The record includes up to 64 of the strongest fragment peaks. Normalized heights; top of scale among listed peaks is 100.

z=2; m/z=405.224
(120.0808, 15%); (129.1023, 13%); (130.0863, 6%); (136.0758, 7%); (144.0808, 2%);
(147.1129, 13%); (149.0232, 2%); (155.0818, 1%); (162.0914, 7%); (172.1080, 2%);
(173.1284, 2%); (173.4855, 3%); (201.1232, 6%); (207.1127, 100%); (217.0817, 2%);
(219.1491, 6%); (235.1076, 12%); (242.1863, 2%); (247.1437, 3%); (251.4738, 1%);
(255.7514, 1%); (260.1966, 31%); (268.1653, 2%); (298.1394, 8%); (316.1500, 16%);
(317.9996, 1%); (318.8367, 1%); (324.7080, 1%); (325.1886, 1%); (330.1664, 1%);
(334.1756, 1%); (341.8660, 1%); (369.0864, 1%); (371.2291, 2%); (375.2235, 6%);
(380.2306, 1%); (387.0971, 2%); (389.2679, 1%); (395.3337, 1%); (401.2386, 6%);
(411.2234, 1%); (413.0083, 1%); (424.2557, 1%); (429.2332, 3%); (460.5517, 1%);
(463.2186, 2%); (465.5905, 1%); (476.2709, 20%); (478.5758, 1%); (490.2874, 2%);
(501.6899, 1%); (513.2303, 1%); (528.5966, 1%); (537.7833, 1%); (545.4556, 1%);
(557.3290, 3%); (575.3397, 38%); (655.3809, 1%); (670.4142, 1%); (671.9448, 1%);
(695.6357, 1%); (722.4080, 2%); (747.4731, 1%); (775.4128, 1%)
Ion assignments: 120.0808 -> F immonium; 129.1023 -> y1-H2O; 130.0863 -> y1-NH3; 147.1129 -> y1; 173.1284 -> int(VT-CO); 201.1232 -> int(VT); 207.1127 -> a2; 217.0817 -> int(TD); 219.1491 -> int(FV-CO); 235.1076 -> b2; 242.1863 -> y2-H2O; 247.1437 -> int(FV); 260.1966 -> y2; 298.1394 -> int(VTD-H2O); 316.1500 -> int(VTD); 330.1664 -> int(TDI); 334.1756 -> b3; 375.2235 -> y3; 429.2332 -> int(VTDI); 463.2186 -> int(FVTD); 476.2709 -> y4; 557.3290 -> y5-H2O; 575.3397 -> y5; 722.4080 -> y6
Putative peptide: SFVTDIK
Confidence: very high
Close rivals: none
Modified residues: none | Chemical formula: C37H60N8O12 | Bonds covered: 6 of 6 | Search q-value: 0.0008 | From protein: ATP-dependent Clp protease ATP-binding subunit CLPT4, chloroplastic (CLPT4, A8J353) | Residues: 152-158 | Organism: Chlamydomonas reinhardtii | Order taken from the database: none

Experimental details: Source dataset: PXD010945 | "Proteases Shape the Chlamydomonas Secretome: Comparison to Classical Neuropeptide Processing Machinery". The origin of the sample is Chlamydomonas reinhardtii. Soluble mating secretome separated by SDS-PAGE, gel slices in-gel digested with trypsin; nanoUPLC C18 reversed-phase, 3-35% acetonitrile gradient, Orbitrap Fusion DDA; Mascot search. Sample conditions: material: soluble secretome of mating gametes; extract: SDS-PAGE gel slice, tryptic digest. Peptides were generated by digestion with trypsin. Instrument = Orbitrap Fusion.